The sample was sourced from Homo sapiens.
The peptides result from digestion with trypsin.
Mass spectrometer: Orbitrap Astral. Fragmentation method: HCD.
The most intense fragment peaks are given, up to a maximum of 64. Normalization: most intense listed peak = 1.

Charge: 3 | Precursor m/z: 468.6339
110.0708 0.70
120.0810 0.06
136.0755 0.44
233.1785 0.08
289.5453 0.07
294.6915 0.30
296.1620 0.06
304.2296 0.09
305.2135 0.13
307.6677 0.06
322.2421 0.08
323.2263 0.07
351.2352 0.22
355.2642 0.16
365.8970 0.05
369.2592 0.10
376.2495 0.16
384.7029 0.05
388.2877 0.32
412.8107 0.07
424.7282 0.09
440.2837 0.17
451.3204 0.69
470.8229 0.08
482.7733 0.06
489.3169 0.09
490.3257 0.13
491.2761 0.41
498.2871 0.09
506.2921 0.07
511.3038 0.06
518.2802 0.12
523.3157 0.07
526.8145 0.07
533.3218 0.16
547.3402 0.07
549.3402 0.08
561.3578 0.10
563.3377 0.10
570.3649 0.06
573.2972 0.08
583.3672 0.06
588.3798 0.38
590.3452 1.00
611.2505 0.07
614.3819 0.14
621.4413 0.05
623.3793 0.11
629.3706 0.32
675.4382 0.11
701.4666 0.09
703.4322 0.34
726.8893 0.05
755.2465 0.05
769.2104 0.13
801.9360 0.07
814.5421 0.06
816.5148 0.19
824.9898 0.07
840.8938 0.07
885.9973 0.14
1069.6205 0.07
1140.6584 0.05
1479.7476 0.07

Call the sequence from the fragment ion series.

For the precursor at m/z 468.6339 in charge state 3+, the neutral mass is 1402.880 Da.

y-ion ladder, read starting at the C-terminus, from H2O plus a proton (19.018):
y1 451.3204: +432.3026 = K(+304.21)
y2 588.3798: +137.0594 = H
y3 701.4666: +113.0868 = L/I
y4 814.5421: +113.0755 = L/I
Going from the last y ion to the whole peptide (MH+): 589.35 = tentatively E + R, or V + W, after taking off the terminal +304.21, order unknown

b-ion ladder, read starting at the N-terminus, from a single proton (1.007):
b1 376.2495: +375.2422 = A with the terminal +304.21
b2 491.2761: +115.0266 = D
b3 590.3452: +99.0691 = V
b4 703.4322: +113.0870 = L/I
b5 816.5148: +113.0826 = L/I
End of the b ladder to MH+ - H2O: 569.36 = tentatively H + K(+304.21), order unknown

Peptide: [TMTpro]-ADVILHK[TMTpro] | calculated mass: 1402.879 Da. The ladders do not distinguish L from I.

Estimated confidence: 0.98
Peak labels:
110.0708,H immonium
294.6915,y2²⁺
305.2135,whole tag
351.2352,y3²⁺
376.2495,b1
451.3204,y1
491.2761,b2
570.3649,y2-H2O
588.3798,y2
590.3452,b3
675.4382,a4
701.4666,y3
703.4322,b4
814.5421,y4
816.5148,b5